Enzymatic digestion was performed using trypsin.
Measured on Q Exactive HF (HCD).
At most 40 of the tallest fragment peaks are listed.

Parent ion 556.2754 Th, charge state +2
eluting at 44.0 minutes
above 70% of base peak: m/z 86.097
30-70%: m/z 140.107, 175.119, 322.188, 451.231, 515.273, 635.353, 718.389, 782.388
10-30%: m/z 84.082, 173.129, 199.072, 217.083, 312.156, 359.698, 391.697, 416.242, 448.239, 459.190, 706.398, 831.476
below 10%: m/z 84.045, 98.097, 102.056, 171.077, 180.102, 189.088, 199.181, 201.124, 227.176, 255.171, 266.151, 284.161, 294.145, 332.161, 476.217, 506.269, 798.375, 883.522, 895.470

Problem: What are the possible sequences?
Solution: ESIM[Oxidation]K[Propionyl]EFR
Probability: 90%

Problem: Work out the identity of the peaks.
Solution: imm. E-H2O at 84.045; imm. L/I at 86.097; a1 at 102.056; SI-CO internal at 173.129; y1 at 175.119; a2 at 189.088; b2-H2O at 199.072; SI internal at 201.124; b2 at 217.083; b3-H2O at 312.156; y2 at 322.188; y5-CH4SO++ at 359.698; y5++ at 391.697; y6-CH4SO++ at 416.242; y6++ at 448.239; y3 at 451.231; b4-H2O at 459.190; y4 at 635.353; y5-CH4SO at 718.389; y5 at 782.388; y6-CH4SO at 831.476; y6 at 895.470

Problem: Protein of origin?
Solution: Eukaryotic initiation factor 4A-III (EIF4A3, P38919), residues 317 to 324.

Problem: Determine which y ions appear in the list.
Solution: y1, y2, y3, y4, y5 and y6.

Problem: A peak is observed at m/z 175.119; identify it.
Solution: m/z 175.119 represents y1, namely the last residue (R), charge 1+.

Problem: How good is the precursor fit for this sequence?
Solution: -1.5 ppm, based on a calculated m/z of 556.2762.